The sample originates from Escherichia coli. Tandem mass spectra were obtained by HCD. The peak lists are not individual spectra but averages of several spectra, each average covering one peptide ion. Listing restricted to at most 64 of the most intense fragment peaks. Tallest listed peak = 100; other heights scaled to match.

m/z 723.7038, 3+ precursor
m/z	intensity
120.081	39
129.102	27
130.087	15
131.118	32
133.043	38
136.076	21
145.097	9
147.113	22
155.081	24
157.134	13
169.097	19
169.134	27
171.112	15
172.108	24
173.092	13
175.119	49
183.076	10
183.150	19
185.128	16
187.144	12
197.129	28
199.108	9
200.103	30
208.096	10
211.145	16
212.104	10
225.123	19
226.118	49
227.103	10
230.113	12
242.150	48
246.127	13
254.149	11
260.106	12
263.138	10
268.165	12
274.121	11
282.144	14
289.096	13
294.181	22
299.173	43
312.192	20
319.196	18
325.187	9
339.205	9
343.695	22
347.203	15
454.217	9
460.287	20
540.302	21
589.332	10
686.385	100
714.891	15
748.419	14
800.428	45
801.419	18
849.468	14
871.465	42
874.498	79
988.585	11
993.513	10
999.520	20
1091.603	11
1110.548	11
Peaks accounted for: [(175.12, "y1 +R"), (347.20, "y3 +TA"), (460.29, "y4 +L"), (589.33, "y5 +E"), (686.39, "y6 +P"), (343.70, "y6^2"), (800.43, "y7 +N"), (871.47, "y8 +A"), (999.52, "y9 +Q"), (242.15, "b2 +LQ"), (339.21, "b3 +P"), (1110.55, "y10-NH3"), (225.12, "b2-NH3"), (294.18, "int(PLT-H2O)"), (312.19, "int(PLT)"), (540.30, "int(PLTLD)"), (133.04, "C(cam) immonium"), (801.42, "y7 iso1")]
Best match: LQPLTLDTC[+57.0215]QQANPELTAR (almost certain)
Monoisotopic mass: 2168.0896 Da | Share of listed intensity explained: 38% | Source protein: Probable cyclic di-GMP phosphodiesterase PdeN (pdeN, P76446) | Taxon: Escherichia coli